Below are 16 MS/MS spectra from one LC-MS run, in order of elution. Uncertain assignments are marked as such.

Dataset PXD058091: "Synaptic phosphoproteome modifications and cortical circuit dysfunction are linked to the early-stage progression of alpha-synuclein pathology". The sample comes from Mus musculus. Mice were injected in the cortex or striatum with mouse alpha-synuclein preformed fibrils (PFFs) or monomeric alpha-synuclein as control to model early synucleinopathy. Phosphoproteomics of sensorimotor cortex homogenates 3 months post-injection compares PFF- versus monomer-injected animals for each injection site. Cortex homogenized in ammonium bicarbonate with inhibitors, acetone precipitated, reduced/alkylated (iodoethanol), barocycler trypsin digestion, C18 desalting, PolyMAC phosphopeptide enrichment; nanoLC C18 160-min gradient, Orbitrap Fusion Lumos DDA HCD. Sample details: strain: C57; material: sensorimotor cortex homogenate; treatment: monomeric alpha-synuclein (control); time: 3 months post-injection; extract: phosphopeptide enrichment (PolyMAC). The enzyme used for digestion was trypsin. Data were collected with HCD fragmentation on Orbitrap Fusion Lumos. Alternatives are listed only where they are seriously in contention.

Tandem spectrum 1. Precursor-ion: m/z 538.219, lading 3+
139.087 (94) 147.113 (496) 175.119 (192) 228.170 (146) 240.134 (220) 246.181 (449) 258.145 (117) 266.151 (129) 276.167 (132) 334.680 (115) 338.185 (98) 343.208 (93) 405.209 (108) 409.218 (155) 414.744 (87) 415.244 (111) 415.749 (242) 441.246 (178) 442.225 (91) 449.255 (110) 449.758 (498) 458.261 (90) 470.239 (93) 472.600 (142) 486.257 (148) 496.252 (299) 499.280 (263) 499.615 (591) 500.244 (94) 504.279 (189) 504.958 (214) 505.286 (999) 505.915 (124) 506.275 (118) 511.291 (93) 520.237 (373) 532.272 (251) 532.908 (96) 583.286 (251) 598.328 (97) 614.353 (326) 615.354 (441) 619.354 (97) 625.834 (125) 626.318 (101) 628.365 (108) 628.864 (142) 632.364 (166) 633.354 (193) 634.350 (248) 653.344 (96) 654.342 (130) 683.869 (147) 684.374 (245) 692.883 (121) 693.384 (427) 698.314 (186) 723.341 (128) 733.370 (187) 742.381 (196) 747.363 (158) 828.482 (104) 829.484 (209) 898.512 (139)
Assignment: IGHHST[+79.9663]SDDSSAYR 0.35; else IGHHSTS[+79.9663]DDSSAYR 0.30; else IGHHS[+79.9663]TSDDSSAYR 0.25
Localization is not certain.
From protein: 2-oxoisovalerate dehydrogenase subunit alpha, mitochondrial (Bckdha, P50136)
Explained peaks, taking the likeliest candidate:
175.119: y1
338.185: y2
409.218: y3
496.252: y4
583.286: y5
698.314: y6
532.272: b5

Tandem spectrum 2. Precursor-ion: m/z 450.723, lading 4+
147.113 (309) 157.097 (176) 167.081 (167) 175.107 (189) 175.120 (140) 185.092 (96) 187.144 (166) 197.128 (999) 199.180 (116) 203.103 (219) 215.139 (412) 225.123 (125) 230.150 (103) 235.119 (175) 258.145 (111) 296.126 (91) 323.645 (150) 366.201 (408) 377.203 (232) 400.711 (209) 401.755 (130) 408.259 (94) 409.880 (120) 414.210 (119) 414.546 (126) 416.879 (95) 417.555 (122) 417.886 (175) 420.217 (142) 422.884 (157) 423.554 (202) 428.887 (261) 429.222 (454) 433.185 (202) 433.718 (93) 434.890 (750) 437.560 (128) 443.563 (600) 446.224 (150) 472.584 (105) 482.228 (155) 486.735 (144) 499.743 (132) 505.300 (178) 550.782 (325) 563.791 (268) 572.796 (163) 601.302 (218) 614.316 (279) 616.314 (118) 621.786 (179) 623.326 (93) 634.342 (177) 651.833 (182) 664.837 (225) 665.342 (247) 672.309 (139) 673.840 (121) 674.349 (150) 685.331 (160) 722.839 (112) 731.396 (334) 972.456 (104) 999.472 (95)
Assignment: ELITTKDTS[+79.9663]PEKTEK 0.95
PTMs: phosphorylation on S9
Calculated monoisotopic mass: 1798.8601 Da
Bond coverage: 8 of 14
From protein: Microtubule-associated protein 2 (Map2, P20357)
Order not fixed by the main ion series: E1-I3, K6-S9, T13-E14
Explained peaks:
147.113: y1
377.203: y3
505.300: y4
634.342: y5
731.396: y6
366.201: y6^2+
621.786: y10^2+
672.309: y11^2+
722.839: y12^2+
482.228: y12^3+
258.145: y2-H2O
400.711: y7-H3PO4^2+
572.796: y10-H3PO4^2+
623.326: y11-H3PO4^2+
673.840: y12-H3PO4^2+
225.123: b2-H2O
215.139: a2
446.224: prec-H2O^4+

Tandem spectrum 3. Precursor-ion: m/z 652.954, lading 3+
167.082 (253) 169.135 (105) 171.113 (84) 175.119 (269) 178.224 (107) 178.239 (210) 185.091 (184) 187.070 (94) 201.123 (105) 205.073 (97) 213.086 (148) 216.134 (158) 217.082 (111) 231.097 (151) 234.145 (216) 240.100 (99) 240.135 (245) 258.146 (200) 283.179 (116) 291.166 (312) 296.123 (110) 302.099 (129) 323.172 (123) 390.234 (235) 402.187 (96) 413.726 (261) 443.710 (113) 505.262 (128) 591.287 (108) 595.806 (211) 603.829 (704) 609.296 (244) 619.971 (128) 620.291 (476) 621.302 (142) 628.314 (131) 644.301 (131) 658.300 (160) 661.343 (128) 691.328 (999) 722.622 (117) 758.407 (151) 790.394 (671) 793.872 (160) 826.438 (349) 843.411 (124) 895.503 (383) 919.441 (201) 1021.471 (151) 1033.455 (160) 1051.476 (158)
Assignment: EKGQTT[+79.9663]PDTEVADDVGSK 0.80; else EKGQT[+79.9663]TPDTEVADDVGSK 0.15
Localization is not certain.
From protein: Dystrophin-related protein 2 (Drp2, Q05AA6)
Explained peaks, taking the likeliest candidate:
234.145: y2
291.166: y3
390.234: y4
505.262: y5
620.291: y6
691.328: y7
790.394: y8
919.441: y9
258.146: b2
216.134: y2-H2O
658.300: y13-H3PO4^2+
240.135: b2-H2O
302.099: internal ADD

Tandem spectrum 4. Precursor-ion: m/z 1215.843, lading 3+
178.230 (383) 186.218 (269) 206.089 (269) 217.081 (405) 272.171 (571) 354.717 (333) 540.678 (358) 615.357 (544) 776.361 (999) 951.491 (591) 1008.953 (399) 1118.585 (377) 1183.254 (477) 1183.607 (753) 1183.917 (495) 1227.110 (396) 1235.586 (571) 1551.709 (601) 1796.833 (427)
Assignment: TDSFSNTASS[+79.9663]PDATS[+79.9663]PTGPLPSDQHQEDSGKAPR 0.20; else TDSFSNTASS[+79.9663]PDAT[+79.9663]SPTGPLPSDQHQEDSGKAPR 0.05; else TDSFS[+79.9663]NTASSPDATS[+79.9663]PTGPLPSDQHQEDSGKAPR 0.05; else something unlisted 0.70
Localization is not certain.
Explained peaks, taking the likeliest candidate:
272.171: y2
615.357: y6
1551.709: y14
776.361: y14^2+
217.081: b2
1235.586: y11-NH3

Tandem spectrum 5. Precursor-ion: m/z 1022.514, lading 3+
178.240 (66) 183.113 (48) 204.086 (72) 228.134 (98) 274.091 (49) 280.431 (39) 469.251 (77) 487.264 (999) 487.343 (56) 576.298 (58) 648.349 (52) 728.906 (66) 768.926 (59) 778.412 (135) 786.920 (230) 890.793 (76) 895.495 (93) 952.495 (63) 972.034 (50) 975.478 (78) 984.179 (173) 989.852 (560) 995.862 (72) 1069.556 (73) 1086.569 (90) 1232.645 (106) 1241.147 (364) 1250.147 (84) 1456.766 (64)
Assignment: LNATAS[+79.9663]LEQDKIEPPRAPRPQADPSAGR 0.35; else LNAT[+79.9663]ASLEQDKIEPPRAPRPQADPSAGR 0.25; else something unlisted 0.40
Localization is not certain.
Explained peaks, taking the likeliest candidate:
487.264: y5
576.298: y11^2+
786.920: y15^2+
972.034: y18^2+
228.134: b2
469.251: y5-H2O
778.412: y15-NH3^2+
1241.147: b23-H3PO4^2+
989.852: prec-H3PO4^3+

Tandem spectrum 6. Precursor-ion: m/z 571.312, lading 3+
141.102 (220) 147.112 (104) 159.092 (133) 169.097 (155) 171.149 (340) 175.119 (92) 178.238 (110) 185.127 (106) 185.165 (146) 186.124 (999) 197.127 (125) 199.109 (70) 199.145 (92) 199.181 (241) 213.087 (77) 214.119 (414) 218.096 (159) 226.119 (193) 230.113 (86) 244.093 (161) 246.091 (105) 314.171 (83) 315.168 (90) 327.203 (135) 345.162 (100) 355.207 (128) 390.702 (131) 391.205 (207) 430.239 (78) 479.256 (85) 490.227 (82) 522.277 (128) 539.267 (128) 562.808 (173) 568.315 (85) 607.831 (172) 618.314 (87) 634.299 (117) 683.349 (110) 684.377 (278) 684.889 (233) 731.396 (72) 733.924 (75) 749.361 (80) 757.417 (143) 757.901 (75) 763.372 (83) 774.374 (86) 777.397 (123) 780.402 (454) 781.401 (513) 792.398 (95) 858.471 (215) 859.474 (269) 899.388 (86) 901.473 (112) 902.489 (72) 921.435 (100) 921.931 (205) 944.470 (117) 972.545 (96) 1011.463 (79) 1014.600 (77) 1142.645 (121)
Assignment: NMVPQQALVIREGEK 0.90
PTMs: none
Calculated monoisotopic mass: 1710.9087 Da
Bond coverage: 7 of 14
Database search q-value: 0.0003
Order not fixed by the main ion series: N1-M2, P4-Q5, A7-V9, R11-E14
Explained peaks:
147.112: y1
618.314: y5
731.396: y6
1014.600: y9
1142.645: y10
684.377: y12^2+
733.924: y13^2+
246.091: b2
345.162: b3
315.168: y3-H2O
218.096: a2
Probably mixed in: NVIIWGNHSSTQYPDVNHAK/4 at m/z 570.79, with b2 214.119, b3 327.203, y3 355.207, y5 568.315, y6 683.349, y7 780.402

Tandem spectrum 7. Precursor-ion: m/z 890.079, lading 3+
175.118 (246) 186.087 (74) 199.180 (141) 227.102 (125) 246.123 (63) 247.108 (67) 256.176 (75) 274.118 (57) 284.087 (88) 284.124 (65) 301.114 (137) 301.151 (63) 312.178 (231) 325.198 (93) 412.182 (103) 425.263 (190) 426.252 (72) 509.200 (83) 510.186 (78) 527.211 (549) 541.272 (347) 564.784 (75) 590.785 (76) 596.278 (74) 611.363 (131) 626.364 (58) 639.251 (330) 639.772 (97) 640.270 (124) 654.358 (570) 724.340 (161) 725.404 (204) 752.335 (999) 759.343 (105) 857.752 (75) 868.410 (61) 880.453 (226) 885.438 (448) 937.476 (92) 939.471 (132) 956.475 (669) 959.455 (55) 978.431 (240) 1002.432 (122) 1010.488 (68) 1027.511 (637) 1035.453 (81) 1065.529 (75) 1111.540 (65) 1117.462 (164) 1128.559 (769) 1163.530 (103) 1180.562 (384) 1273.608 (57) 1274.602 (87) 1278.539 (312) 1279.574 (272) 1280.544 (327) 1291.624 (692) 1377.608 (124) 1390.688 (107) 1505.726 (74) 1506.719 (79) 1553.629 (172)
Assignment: RVS[+79.9663]TDLPEGQDVYTAAC[+57.0215]NSVIHR 0.75; else RVST[+79.9663]DLPEGQDVYTAAC[+57.0215]NSVIHR 0.20
Localization is not certain.
From protein: HECT-type E3 ubiquitin transferase (Herc1, E9PZP8)
Explained peaks, taking the likeliest candidate:
175.118: y1
312.178: y2
425.263: y3
611.363: y5
725.404: y6
885.438: y7
956.475: y8
1027.511: y9
1128.559: y10
564.784: y10^2+
1291.624: y11
1390.688: y12
1505.726: y13
256.176: b2
639.251: b5
752.335: b6
978.431: b8
1035.453: b9
1278.539: b11
639.772: b11^2+
1377.608: b12
868.410: y7-NH3
1010.488: y9-NH3
1111.540: y10-NH3
1273.608: y11-H2O
1274.602: y11-NH3
325.198: b3-H3PO4
541.272: b5-H3PO4
654.358: b6-H3PO4
880.453: b8-H3PO4
937.476: b9-H3PO4
1065.529: b10-H3PO4
1180.562: b11-H3PO4
590.785: b11-H3PO4^2+
724.340: a6
186.087: internal GQ
227.102: internal PE
284.124: internal PEG
301.114: internal GQD
301.151: internal NSV
412.182: internal PEGQ
527.211: internal PEGQD
640.270: b11^2+ M+1
1506.719: y13 M+1
Probably mixed in: LISWYDNEYGYSNR/2 at m/z 890.41, with y5 596.278, y6 759.343, y8 1002.432, y9 1117.462, y12 1553.629

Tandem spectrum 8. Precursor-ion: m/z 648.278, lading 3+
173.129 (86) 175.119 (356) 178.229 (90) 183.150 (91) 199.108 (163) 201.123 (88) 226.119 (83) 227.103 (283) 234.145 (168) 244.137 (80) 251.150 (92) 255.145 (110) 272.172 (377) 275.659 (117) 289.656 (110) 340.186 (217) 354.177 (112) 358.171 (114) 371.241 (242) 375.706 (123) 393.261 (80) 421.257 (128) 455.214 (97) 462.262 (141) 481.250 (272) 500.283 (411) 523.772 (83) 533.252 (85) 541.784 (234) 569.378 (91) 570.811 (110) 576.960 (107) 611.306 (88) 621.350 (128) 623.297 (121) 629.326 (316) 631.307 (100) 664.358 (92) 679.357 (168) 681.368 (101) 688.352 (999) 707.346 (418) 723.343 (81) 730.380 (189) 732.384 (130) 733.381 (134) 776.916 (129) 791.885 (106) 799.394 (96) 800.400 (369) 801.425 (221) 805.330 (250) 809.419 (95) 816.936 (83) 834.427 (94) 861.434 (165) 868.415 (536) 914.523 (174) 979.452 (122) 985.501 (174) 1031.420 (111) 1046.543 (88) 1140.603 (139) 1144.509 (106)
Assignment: GLLHGWS[+79.9663]QSS[+79.9663]TEEVPR 0.45; else GLLHGWSQS[+79.9663]S[+79.9663]TEEVPR 0.35; else GLLHGWS[+79.9663]QS[+79.9663]STEEVPR 0.15
Localization is not certain.
From protein: Sorbin and SH3 domain-containing protein 2 (Sorbs2, Q3UTJ2)
Explained peaks, taking the likeliest candidate:
175.119: y1
272.172: y2
371.241: y3
500.283: y4
629.326: y5
730.380: y6
421.257: b4
664.358: b6
255.145: y2-NH3
799.394: y7-H3PO4
733.381: b7-H3PO4
861.434: b8-H3PO4
393.261: a4
455.214: internal EEVP

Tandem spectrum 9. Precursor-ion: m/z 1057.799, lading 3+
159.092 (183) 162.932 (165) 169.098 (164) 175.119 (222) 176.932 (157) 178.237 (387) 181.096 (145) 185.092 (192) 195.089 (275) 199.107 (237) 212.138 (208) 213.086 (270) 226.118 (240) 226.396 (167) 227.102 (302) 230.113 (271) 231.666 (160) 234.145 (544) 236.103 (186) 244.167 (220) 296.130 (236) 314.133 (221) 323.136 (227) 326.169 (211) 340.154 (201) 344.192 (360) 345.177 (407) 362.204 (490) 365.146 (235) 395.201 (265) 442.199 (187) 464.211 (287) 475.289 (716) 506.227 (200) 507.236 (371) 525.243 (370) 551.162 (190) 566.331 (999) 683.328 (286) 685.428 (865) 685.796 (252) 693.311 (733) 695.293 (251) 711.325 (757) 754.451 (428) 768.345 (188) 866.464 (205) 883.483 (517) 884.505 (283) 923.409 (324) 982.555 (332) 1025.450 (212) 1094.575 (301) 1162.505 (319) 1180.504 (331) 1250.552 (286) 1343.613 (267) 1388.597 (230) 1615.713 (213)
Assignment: GHTQTWPDTSS[+79.9663]PEVMQTQVES[+79.9663]PLLQSK 0.50; else GHTQTWPDTSSPEVMQT[+79.9663]QVES[+79.9663]PLLQSK 0.25; else GHTQTWPDTS[+79.9663]SPEVMQTQVES[+79.9663]PLLQSK 0.15; else GHTQTWPDT[+79.9663]SSPEVMQTQVES[+79.9663]PLLQSK 0.10
Localization is not certain.
From protein: Serine/arginine repetitive matrix protein 2 (Srrm2, Q8BTI8)
Explained peaks, taking the likeliest candidate:
234.145: y2
362.204: y3
475.289: y4
685.428: y6
195.089: b2
525.243: b5
711.325: b6
923.409: b8
344.192: y3-H2O
345.177: y3-NH3
754.451: y7-H3PO4
883.483: y8-H3PO4
982.555: y9-H3PO4
507.236: b5-H2O
693.311: b6-H2O
1180.504: b11-H3PO4
683.328: a6
185.092: internal PD-CO
199.107: internal PE-CO
213.086: internal PD
227.102: internal PE
230.113: internal TQ
314.133: internal PDT
326.169: internal PEV
159.092: W immonium

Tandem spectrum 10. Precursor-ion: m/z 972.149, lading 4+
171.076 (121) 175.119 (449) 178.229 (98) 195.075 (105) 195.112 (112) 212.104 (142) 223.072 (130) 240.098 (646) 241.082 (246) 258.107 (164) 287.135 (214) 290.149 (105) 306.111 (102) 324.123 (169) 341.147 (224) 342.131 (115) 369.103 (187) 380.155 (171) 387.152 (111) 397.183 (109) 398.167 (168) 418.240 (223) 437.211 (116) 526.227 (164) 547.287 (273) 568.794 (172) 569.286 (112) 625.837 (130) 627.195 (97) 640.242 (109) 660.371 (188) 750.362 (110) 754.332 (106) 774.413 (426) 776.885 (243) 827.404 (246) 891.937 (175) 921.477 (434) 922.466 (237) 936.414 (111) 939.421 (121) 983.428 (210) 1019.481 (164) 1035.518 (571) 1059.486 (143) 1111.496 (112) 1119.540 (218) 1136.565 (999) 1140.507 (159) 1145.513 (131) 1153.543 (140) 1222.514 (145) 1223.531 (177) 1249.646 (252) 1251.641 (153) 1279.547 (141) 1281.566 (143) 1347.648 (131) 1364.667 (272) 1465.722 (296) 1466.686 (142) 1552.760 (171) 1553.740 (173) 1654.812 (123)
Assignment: EQTGQMADHLEGLS[+79.9663]S[+79.9663]DDEETSTDITNFNLEKDR 0.95
PTMs: phosphorylation on S14 and phosphorylation on S15
Calculated monoisotopic mass: 3884.5609 Da
Bond coverage: 17 of 32
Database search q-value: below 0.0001
From protein: PAX3- and PAX7-binding protein 1 (Paxbp1, P58501)
Order not fixed by the main ion series: E1-Q2, T3-L10, E11-E18
Explained peaks:
175.119: y1
290.149: y2
418.240: y3
547.287: y4
660.371: y5
774.413: y6
921.477: y7
1035.518: y8
1136.565: y9
568.794: y9^2+
1249.646: y10
1364.667: y11
1465.722: y12
1552.760: y13
776.885: y13^2+
827.404: y14^2+
891.937: y15^2+
258.107: b2
1111.496: b10
1119.540: y9-NH3
1347.648: y11-NH3
240.098: b2-H2O
241.082: b2-NH3
341.147: b3-H2O
342.131: b3-NH3
398.167: b4-H2O
526.227: b5-H2O
1222.514: b11-H2O
1279.547: b12-H2O
287.135: internal QTG
437.211: internal ADHL

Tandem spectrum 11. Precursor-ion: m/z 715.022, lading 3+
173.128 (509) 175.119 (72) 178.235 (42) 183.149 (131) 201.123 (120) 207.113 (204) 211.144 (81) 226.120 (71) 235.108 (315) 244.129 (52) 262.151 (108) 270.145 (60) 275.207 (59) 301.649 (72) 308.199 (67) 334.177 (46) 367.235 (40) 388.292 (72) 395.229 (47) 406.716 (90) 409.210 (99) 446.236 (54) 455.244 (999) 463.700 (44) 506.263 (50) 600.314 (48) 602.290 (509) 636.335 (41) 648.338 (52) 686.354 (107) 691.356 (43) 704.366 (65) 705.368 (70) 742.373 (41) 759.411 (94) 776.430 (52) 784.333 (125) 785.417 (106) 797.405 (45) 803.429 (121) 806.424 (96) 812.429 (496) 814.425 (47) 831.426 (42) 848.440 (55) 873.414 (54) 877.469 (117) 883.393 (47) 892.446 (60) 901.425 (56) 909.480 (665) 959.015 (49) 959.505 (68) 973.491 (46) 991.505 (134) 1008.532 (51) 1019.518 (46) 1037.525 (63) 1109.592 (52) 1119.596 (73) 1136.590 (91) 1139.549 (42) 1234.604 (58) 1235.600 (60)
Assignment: AYVPLES[+79.9663]PPTVPPLPNESR 0.99
PTMs: phosphorylation on S7
Calculated monoisotopic mass: 2142.0398 Da
Bond coverage: 8 of 18
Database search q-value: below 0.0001
From protein: Pleckstrin homology domain-containing family A member 6 (Plekha6, Q7TQG1)
Order not fixed by the main ion series: A1-Y2, P4-P9, T10-V11, P13-L14, P15-E17
Explained peaks:
175.119: y1
262.151: y2
602.290: y5
301.649: y5^2+
812.429: y7
406.716: y7^2+
909.480: y8
455.244: y8^2+
1109.592: y10
235.108: b2
334.177: b3
892.446: y8-NH3
446.236: y8-H2O^2+
742.373: b7-H3PO4
1037.525: b10-H3PO4
1136.590: b11-H3PO4
207.113: a2
173.128: internal TV-CO
183.149: internal PL-CO
201.123: internal TV
211.144: internal PL
308.199: internal PPL
395.229: internal PPTV
648.338: internal PPLPNE

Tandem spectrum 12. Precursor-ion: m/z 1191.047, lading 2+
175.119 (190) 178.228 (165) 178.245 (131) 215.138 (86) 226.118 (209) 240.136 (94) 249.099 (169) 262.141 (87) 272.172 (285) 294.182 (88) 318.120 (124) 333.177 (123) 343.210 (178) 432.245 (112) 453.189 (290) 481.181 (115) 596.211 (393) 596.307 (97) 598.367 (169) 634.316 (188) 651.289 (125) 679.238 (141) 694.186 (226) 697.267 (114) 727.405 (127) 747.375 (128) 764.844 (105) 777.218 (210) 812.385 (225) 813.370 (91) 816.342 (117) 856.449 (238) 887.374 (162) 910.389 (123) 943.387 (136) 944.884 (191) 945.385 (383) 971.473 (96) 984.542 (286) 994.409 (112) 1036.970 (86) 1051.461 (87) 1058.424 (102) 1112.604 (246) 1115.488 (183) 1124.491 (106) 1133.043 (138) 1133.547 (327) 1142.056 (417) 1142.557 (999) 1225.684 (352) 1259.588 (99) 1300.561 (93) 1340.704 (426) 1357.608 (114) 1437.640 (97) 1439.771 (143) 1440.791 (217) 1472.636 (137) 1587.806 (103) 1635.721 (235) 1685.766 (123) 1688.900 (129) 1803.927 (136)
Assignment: [-17.0265]-QHS[+79.9663]YDTFVDLQKEEAALAPR 0.99
PTMs: cyclisation to pyroglutamate on the N-terminus and phosphorylation on S3
Calculated monoisotopic mass: 2380.0737 Da
Bond coverage: 13 of 19
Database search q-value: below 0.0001
From protein: Glutamate receptor ionotropic, NMDA 2B (Grin2b, Q01097)
Order not fixed by the main ion series: Q1-H2, S3-D5, T6-F7, A15-L17
Explained peaks:
175.119: y1
272.172: y2
343.210: y3
598.367: y6
727.405: y7
856.449: y8
984.542: y9
1112.604: y10
1225.684: y11
1340.704: y12
1439.771: y13
249.099: b2
694.186: b5
318.120: b3-H3PO4
481.181: b4-H3PO4
596.211: b5-H3PO4
697.267: b6-H3PO4
777.218: b6-H2O
943.387: b8-H3PO4
1058.424: b9-H3PO4
1685.766: b14-H3PO4
1142.056: prec-H3PO4^2+
1142.557: prec-H3PO4^2+ M+1

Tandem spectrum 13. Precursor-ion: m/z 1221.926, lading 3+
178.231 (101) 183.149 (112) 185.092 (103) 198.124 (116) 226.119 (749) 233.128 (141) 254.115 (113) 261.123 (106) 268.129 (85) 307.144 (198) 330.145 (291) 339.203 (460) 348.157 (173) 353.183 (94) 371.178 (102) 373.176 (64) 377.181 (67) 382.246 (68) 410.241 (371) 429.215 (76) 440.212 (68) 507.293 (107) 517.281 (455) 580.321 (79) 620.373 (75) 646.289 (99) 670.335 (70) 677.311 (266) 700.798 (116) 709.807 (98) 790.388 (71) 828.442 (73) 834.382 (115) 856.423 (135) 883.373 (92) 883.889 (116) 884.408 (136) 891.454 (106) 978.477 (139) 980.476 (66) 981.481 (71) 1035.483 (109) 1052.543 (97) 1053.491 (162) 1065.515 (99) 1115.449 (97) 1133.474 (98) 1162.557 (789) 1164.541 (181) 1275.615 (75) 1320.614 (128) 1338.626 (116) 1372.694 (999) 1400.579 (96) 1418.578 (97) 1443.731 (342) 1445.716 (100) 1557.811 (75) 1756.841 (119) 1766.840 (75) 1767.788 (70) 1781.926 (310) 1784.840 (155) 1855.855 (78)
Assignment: SPSVS[+79.9663]PDRGSTPTSPYSVPQIAPLPSSTLC[+57.0215]PIC[+57.0215]K 0.45; else SPS[+79.9663]VSPDRGSTPTSPYSVPQIAPLPSSTLC[+57.0215]PIC[+57.0215]K 0.10; else SPSVSPDRGST[+79.9663]PTSPYSVPQIAPLPSSTLC[+57.0215]PIC[+57.0215]K 0.10; else S[+79.9663]PSVSPDRGSTPTSPYSVPQIAPLPSSTLC[+57.0215]PIC[+57.0215]K 0.10; else something unlisted 0.25
Localization is not certain.
Explained peaks, taking the likeliest candidate:
307.144: y2
517.281: y4
677.311: y5
790.388: y6
891.454: y7
978.477: y8
1065.515: y9
1162.557: y10
1372.694: y12
1443.731: y13
1781.926: y16
185.092: b2
254.115: b3-H2O
353.183: b4-H2O
440.212: b5-H3PO4
1053.491: b11-H3PO4
1133.474: b11-H2O
1338.626: b14-H3PO4
1418.578: b14-H2O
709.807: b14-H2O^2+
883.373: b17-H2O^2+
1784.840: b18-H3PO4
198.124: internal PQ-CO
226.119: internal PQ
233.128: internal PY-CO
261.123: internal PY
330.145: internal SPY-H2O
339.203: internal PQI
348.157: internal SPY
410.241: internal PQIA
507.293: internal PQIAP
620.373: internal PQIAPL
646.289: internal PSSTLC[+57.0215]

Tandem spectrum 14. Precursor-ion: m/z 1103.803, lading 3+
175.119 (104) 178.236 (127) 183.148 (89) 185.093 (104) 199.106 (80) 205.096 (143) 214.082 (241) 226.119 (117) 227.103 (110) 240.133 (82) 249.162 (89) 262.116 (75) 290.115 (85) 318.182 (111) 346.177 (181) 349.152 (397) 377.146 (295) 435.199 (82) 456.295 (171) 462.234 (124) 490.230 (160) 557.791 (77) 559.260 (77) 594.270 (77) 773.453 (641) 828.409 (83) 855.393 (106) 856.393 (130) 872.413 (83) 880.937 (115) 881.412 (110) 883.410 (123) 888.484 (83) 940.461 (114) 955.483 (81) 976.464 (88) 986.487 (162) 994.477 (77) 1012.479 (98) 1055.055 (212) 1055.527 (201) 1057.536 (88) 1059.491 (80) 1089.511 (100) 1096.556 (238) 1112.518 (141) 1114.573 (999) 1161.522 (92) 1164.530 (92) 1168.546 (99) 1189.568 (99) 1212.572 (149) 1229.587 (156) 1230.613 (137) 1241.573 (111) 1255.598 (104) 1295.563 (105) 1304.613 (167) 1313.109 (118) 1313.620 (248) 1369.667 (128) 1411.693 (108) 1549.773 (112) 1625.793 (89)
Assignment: SGS[+79.9663]YLNSSINSAWSEHS[+79.9663]LDPEDIRDELK 0.10; else S[+79.9663]GSYLNSSINSAWSEHS[+79.9663]LDPEDIRDELK 0.10; else SGS[+79.9663]YLNSSINSAWS[+79.9663]EHSLDPEDIRDELK 0.10; else S[+79.9663]GSYLNSSINSAWS[+79.9663]EHSLDPEDIRDELK 0.10; else something unlisted 0.60
Localization is not certain.
Explained peaks, taking the likeliest candidate:
773.453: y6
888.484: y7
1114.573: y9
557.791: y9^2+
1096.556: y9-H2O
1212.572: y10-NH3
1411.693: y12-H3PO4
1255.598: y22-H3PO4^2+
214.082: b3-H3PO4
377.146: b4-H3PO4
490.230: b5-H3PO4

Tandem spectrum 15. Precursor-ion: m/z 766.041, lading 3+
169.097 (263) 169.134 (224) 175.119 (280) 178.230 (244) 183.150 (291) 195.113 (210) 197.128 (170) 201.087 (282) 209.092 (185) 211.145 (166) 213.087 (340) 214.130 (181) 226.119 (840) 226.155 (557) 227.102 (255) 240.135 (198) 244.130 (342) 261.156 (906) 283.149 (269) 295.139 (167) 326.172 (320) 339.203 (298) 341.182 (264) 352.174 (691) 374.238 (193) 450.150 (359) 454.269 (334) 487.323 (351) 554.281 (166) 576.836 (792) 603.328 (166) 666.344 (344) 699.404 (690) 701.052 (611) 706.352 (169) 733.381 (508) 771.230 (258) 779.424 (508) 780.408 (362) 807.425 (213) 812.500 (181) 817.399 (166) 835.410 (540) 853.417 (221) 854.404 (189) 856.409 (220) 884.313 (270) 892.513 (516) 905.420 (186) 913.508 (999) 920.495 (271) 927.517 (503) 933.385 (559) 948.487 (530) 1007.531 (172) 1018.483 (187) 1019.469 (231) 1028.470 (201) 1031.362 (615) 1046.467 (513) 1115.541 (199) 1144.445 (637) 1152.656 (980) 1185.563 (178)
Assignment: RGS[+79.9663]S[+79.9663]PGSLEIPKDLPDILNK 0.98
PTMs: phosphorylation on S3 and phosphorylation on S4
Calculated monoisotopic mass: 2295.0913 Da
Bond coverage: 8 of 19
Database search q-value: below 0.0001
From protein: Ral GTPase-activating protein subunit alpha-1 (Ralgapa1, Q6GYP7)
Order not fixed by the main ion series: R1-G2, S3-E9, P11-K12, D13-L14, P15-D16, N19-K20
Explained peaks:
261.156: y2
374.238: y3
487.323: y4
699.404: y6
927.517: y8
1152.656: y10
576.836: y10^2+
214.130: b2
1031.362: b9
1144.445: b10
1018.483: b18^2+
244.130: y2-NH3
283.149: b3-H3PO4
450.150: b4-H3PO4
771.230: b7-H2O
884.313: b8-H2O
933.385: b9-H3PO4
1046.467: b10-H3PO4
856.409: b16-H3PO4^2+
733.381: prec-H3PO4^3+
183.150: internal IP-CO
211.145: internal IP
213.087: internal PD
226.155: internal PK
326.172: internal DLP
341.182: internal PKD
454.269: internal IPKD
666.344: internal PKDLPD

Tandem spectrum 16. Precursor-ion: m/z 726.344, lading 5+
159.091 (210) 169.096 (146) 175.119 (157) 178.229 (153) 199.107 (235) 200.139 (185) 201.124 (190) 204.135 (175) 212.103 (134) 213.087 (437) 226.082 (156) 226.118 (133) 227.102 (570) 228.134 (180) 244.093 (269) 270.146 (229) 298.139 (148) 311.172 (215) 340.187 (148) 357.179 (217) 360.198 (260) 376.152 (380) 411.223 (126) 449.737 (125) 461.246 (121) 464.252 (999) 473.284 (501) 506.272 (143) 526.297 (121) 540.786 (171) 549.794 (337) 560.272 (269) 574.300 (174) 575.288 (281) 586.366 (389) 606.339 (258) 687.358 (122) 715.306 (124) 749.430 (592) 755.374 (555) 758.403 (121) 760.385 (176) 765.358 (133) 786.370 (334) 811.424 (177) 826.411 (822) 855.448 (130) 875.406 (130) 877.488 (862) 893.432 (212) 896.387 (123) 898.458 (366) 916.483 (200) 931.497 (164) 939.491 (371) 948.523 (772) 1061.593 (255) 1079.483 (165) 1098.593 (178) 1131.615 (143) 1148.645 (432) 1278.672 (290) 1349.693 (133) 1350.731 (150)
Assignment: ENIWDGVTTKTFC[+57.0215]GTPDY[+79.9663]IAPEIIAYQPYGK 0.35; else ENIWDGVTTKTFC[+57.0215]GT[+79.9663]PDYIAPEIIAYQPYGK 0.25; else ENIWDGVT[+79.9663]TKTFC[+57.0215]GTPDYIAPEIIAYQPYGK 0.10; else ENIWDGVTT[+79.9663]KTFC[+57.0215]GTPDYIAPEIIAYQPYGK 0.10; else something unlisted 0.20
Localization is not certain.
Explained peaks, taking the likeliest candidate:
204.135: y2
464.252: y4
755.374: y6
826.411: y7
939.491: y8
1278.672: y11
244.093: b2
357.179: b3
715.306: b6
575.288: y5-NH3
226.082: b2-H2O
298.139: internal APE
340.187: internal PEI
411.223: internal IAPE
159.091: W immonium